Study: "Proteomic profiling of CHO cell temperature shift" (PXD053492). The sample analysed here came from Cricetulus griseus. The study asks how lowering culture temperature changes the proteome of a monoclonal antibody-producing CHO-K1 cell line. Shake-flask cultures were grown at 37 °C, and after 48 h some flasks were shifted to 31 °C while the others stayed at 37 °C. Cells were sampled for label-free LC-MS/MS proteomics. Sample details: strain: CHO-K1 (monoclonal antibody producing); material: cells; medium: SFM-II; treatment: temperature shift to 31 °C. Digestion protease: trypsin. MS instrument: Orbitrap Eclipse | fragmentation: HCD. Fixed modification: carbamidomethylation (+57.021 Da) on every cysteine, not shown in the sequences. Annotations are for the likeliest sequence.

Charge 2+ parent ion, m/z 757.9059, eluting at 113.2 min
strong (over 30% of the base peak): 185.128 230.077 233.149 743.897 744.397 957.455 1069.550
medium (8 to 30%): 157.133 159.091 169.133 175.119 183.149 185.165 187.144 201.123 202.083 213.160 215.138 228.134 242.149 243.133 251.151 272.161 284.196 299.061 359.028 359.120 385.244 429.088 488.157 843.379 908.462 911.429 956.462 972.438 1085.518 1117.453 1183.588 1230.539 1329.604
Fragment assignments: 233.149 y2 +TI, 230.077 b2 +ND, 359.120 b3 +E, 488.157 b4 +E, 843.379 b7 +LNK, 956.462 b8 +L, 1069.550 b9 +L, 1183.588 b11 +GG, 215.138 y2-H2O, 202.083 a2, 228.134 internal LGG, 284.196 internal LLG
Likeliest peptide: NDEELNKLLGGVTI (99%)
Modifications: none; Calculated monoisotopic mass: 1513.7988 Da; Matched intensity: 36%; Backbone bonds with an ion: 8 of 13; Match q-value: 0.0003; Measured neutral mass: 1513.797 Da; Order taken from the database: N1-D2, L5-K7, T13-I14